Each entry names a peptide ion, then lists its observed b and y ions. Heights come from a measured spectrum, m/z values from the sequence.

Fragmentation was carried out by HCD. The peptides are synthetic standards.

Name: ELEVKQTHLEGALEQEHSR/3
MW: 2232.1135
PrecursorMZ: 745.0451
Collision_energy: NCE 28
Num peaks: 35
175.119 7 y1
243.134 38 b2
262.151 19 y2
372.177 46 b3
399.210 25 y3
449.723 5 y7(2+)
471.245 6 b4
483.256 37 b8(2+)
485.241 4 y8(2+)
513.752 6 y9(2+)
528.253 17 y4
539.798 23 b9(2+)
578.273 6 y10(2+)
604.320 33 b10(2+)
632.830 22 b11(2+)
634.815 37 y11(2+)
656.311 47 y5
668.349 29 b12(2+)
703.345 18 y12(2+)
724.891 21 b13(2+)
753.868 28 y13(2+)
785.354 64 y6
789.412 16 b14(2+)
817.898 29 y14(2+)
828.446 6 b7
881.945 100 y15(2+)
898.438 37 y7
931.479 77 y16(2+)
965.505 23 b8
969.475 18 y8
986.492 6 b17(2+)
996.001 80 y17(2+)
1026.496 81 y9
1155.539 70 y10
1268.623 18 y11

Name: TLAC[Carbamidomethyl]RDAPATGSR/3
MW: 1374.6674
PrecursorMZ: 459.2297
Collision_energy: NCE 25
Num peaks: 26
175.119 1 y1
210.614 1 y4(2+)
215.139 9 b2
262.151 1 y2
286.176 1 b3
294.659 9 y6(2+)
319.172 2 y3
330.177 1 y7(2+)
359.171 1 b6(2+)
394.690 1 b7(2+)
420.220 6 y4
443.216 1 b8(2+)
465.741 1 y9(2+)
478.735 1 b9(2+)
491.257 5 y5
529.258 1 b10(2+)
545.757 8 y10(2+)
581.275 100 y11(2+)
588.310 8 y6
602.308 1 b5
637.817 7 y12(2+)
659.347 1 y7
717.335 1 b6
774.374 1 y8
788.372 6 b7
956.462 1 b9

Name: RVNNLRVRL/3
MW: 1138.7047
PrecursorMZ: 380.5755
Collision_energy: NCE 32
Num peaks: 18
132.102 28 y1
185.614 1 b3(2+)
194.139 1 y3(2+)
242.635 2 b4(2+)
256.177 35 b2
272.190 8 y4(2+)
288.203 18 y2
328.732 9 y5(2+)
370.220 77 b3
377.228 47 b6(2+)
385.753 4 y6(2+)
387.271 73 y3
426.762 23 b7(2+)
442.775 34 y7(2+)
484.263 100 b4
492.309 71 y8(2+)
543.373 2 y4
597.347 20 b5

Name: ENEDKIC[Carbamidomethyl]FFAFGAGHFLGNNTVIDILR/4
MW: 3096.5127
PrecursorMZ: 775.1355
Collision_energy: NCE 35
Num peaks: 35
175.119 30 y1
244.093 7 b2
288.203 9 y2
315.203 2 y5(2+)
373.135 2 b3
401.287 51 y3
445.190 2 b7(2+)
488.162 2 b4
516.314 44 y4
518.724 2 b8(2+)
616.257 3 b5
629.398 100 y5
728.466 42 y6
729.341 7 b6
756.420 4 y13(2+)
784.931 1 y14(2+)
820.449 2 y15(2+)
829.514 11 y7
848.960 5 y16(2+)
862.380 2 b15(2+)
889.372 5 b7
935.914 1 b16(2+)
943.557 3 y8
958.013 3 y18(2+)
992.457 3 b17(2+)
1020.967 1 b18(2+)
1031.547 1 y19(2+)
1036.440 6 b8
1057.600 3 y9
1077.989 3 b19(2+)
1114.621 13 y10
1135.010 1 b20(2+)
1227.706 11 y11
1254.546 3 b10
1374.774 8 y12

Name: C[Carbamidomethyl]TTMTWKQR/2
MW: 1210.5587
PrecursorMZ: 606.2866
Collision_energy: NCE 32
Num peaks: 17
175.119 25 y1
262.086 41 b2
303.178 22 y2
359.703 6 y5(2+)
363.133 23 b3
425.224 8 y6(2+)
431.272 30 y3
475.747 18 y7(2+)
494.174 3 b4
526.271 13 y8(2+)
595.221 1 b5
617.352 51 y4
718.399 86 y5
849.440 61 y6
950.488 100 y7
1037.454 2 b8
1051.535 17 y8

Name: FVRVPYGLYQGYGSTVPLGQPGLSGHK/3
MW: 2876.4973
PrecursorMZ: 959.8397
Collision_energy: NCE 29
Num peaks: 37
147.113 2 y1
284.172 3 y2
341.193 3 y3
348.195 3 y7(2+)
403.245 7 b3
428.225 5 y4
466.771 3 b8(2+)
502.314 10 b4
545.804 26 y11(2+)
548.303 4 b9(2+)
595.338 4 y12(2+)
598.331 2 y6
612.332 5 b10(2+)
640.843 11 b11(2+)
695.383 43 y7
722.375 10 b12(2+)
750.885 10 b13(2+)
762.430 4 b6
794.401 2 b14(2+)
819.451 3 b7
827.931 4 y17(2+)
844.925 5 b15(2+)
880.464 18 y9
894.459 4 b16(2+)
932.535 19 b8
993.548 6 y10
1090.600 100 y11
1095.599 13 b9
1189.669 7 y12
1223.657 10 b10
1280.679 10 b11
1290.716 4 y13
1377.749 2 y14
1434.770 5 y15
1443.742 4 b12
1500.763 3 b13
1787.911 5 b16

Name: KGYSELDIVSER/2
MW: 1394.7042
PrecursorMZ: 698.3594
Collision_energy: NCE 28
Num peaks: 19
175.119 39 y1
186.124 22 b2
349.187 29 b3
391.194 37 y3
436.219 9 b4
490.262 25 y4
565.262 18 b5
603.346 88 y5
605.801 4 y10(2+)
678.346 21 b6
718.373 63 y6
793.373 52 b7
831.457 64 y7
906.457 11 b8
960.500 43 y8
1005.525 19 b9
1047.532 85 y9
1210.595 40 y10
1267.616 100 y11

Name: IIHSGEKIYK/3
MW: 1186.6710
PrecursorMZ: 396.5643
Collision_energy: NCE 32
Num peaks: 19
147.113 63 y1
212.134 2 y3(2+)
227.175 7 b2
276.181 2 y4(2+)
310.176 66 y2
364.234 11 b3
369.213 5 y6(2+)
383.216 2 b7(2+)
412.729 10 y7(2+)
423.260 20 y3
481.259 100 y8(2+)
537.801 11 y9(2+)
551.355 10 y4
637.330 4 b6
680.398 3 y5
737.419 18 y6
765.425 6 b7
824.451 61 y7
961.510 3 y8

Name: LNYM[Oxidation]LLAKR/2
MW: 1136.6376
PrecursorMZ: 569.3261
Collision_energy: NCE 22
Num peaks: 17
175.119 23 y1
228.134 44 b2
303.214 10 y2
374.251 26 y3
391.198 12 b3
455.763 100 y7(2+)
487.335 23 y4
512.784 69 y8(2+)
538.233 11 b4
600.419 28 y5
651.317 9 b5
747.455 24 y6
764.401 6 b6
835.438 4 b7
910.518 44 y7
963.533 2 b8
1024.561 5 y8

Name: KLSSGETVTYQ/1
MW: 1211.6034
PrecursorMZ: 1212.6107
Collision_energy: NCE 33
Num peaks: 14
147.076 17 y1
242.186 7 b2
310.140 14 y2
329.218 15 b3
411.187 14 y3
416.250 5 b4
473.272 7 b5
510.256 7 y4
602.314 53 b6
611.304 6 y5
703.362 47 b7
802.430 100 b8
903.478 52 b9
1066.542 47 b10

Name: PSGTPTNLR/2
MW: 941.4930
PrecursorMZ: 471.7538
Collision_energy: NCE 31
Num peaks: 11
175.119 41 y1
185.092 40 b2
242.114 14 b3
300.677 7 y5(2+)
343.161 21 b4
351.201 9 y6(2+)
600.346 94 y5
701.394 8 y6
758.416 58 y7
768.389 7 b8
845.448 100 y8

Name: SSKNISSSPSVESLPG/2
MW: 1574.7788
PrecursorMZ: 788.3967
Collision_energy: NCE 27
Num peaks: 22
173.092 100 y2
175.071 1 b2
286.176 4 y3
303.166 1 b3
417.209 2 b4
530.293 8 b5
537.775 2 b11(2+)
602.296 3 b12(2+)
617.325 5 b6
645.812 8 b13(2+)
688.351 4 y7
701.365 8 y14(2+)
702.354 4 b14(2+)
704.357 4 b7
750.881 13 b15(2+)
791.389 9 b8
975.474 1 b10
1074.543 4 b11
1203.585 3 b12
1273.627 3 y13
1290.617 6 b13
1403.701 24 b14

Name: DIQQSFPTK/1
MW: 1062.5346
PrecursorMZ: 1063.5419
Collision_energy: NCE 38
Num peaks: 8
147.113 27 y1
229.118 41 b2
248.160 46 y2
345.213 100 y3
357.177 40 b3
485.235 9 b4
492.282 21 y4
579.314 9 y5